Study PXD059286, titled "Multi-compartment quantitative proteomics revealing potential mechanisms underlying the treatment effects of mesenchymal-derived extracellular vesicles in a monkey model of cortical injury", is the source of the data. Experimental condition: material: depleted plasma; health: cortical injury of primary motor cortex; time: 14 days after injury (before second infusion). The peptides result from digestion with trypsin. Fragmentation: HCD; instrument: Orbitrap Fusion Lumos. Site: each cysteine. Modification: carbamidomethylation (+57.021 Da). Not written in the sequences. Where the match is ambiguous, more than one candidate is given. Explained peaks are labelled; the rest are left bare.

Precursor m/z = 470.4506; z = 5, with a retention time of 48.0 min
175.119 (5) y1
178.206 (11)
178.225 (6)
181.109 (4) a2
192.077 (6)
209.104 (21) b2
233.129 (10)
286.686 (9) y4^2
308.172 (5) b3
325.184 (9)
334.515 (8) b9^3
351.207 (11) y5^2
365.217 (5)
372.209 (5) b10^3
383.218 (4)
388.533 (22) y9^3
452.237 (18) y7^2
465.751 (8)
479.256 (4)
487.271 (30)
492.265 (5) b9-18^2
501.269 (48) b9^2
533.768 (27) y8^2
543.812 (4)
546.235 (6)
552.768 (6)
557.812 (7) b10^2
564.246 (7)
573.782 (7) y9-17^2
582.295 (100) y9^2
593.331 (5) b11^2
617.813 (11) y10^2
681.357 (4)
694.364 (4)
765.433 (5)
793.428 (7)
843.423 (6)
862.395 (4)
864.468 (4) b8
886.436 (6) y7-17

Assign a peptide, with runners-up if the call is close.
  AHVDALRTHLAPYSDELRQR (99%)

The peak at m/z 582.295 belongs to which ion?
It is y9^2 at m/z 582.295: the last 9 residues (PYSDELRQR), charge 2+.

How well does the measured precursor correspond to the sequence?
m/z calculated: 470.4502. Resulting error: +0.9 ppm.